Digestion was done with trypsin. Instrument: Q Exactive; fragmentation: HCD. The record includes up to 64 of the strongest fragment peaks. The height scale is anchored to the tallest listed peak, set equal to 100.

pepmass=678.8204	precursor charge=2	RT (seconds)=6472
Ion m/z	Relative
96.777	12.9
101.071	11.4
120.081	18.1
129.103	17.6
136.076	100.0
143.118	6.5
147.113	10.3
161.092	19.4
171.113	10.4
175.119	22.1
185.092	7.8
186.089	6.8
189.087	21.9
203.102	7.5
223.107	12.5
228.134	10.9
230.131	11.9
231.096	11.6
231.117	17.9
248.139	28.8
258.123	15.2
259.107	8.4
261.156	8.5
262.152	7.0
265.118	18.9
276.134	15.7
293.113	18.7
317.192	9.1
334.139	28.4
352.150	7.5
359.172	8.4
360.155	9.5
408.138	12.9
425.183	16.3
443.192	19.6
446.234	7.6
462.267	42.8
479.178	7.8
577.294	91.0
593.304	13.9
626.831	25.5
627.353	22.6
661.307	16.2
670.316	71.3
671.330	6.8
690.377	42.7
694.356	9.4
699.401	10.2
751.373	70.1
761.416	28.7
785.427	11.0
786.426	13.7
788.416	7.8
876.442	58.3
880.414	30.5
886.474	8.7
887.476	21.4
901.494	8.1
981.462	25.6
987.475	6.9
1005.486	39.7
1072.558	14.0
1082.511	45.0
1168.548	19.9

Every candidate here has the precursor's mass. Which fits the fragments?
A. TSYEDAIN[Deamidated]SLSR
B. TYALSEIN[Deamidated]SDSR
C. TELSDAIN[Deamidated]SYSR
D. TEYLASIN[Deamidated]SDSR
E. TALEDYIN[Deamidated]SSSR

Answer A: TSYEDAIN[Deamidated]SLSR. The matched b and y ions number 11 for A, 3 for B, 3 for C, 3 for D and 2 for E.

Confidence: 99%
Ion assignments: 136.08: immonium Y; 161.09: a2; 175.12: y1; 189.09: b2; 262.15: y2; 265.12: internal YE-CO; 293.11: internal YE; 334.14: b3-H2O; 352.15: b3; 408.14: internal YED; 462.27: y4; 479.18: internal YEDA; 577.29: y5; 690.38: y6; 761.42: y7; 876.44: y8; 987.48: y9-H2O; 1005.49: y9; 1168.55: y10